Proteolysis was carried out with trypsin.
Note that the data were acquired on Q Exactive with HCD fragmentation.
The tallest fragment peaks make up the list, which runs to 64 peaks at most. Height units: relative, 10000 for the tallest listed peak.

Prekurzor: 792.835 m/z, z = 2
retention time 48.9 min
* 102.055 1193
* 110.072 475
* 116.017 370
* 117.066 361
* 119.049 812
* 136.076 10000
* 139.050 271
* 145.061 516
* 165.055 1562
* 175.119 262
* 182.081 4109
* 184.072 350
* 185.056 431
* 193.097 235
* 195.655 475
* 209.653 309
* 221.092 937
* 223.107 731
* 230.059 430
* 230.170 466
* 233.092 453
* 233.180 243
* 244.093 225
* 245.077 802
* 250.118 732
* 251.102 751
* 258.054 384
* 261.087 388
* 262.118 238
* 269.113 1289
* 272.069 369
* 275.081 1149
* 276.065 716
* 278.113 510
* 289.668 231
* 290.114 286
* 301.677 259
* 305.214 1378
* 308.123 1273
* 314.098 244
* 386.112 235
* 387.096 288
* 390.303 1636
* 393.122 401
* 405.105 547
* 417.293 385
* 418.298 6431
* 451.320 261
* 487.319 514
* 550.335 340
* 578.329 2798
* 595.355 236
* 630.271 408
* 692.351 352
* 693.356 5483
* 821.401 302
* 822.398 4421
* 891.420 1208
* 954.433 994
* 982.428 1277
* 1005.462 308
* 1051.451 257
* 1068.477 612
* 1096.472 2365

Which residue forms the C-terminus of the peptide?
It is tyrosine (Y).

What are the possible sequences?
[+304.2071]-IC[+57.0215]DEC[+57.0215]NYGSY
Match confidence: firm, 99%

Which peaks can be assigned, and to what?
182.081 = y(1), 269.113 = y(2), 418.298 = b(1), 578.329 = b(2), 693.356 = b(3), 822.398 = b(4), 982.428 = b(5), 1096.472 = b(6), 251.102 = y(2)-18, 308.123 = y(3)-18, 390.303 = a(1), 550.335 = a(2), 954.433 = a(5), 1068.477 = a(6), 117.066 = int. GS-28, 145.061 = int. GS, 193.097 = int. YG-28, 221.092 = int. YG, 245.077 = int. DE, 250.118 = int. NY-28, 275.081 = int. C[+57.0215]N, 276.065 = int. C[+57.0215]D, 278.113 = int. NY, 387.096 = int. C[+57.0215]DE-18, 405.105 = int. C[+57.0215]DE, 102.055 = immonium E, 136.076 = immonium Y, 305.214 = tag ion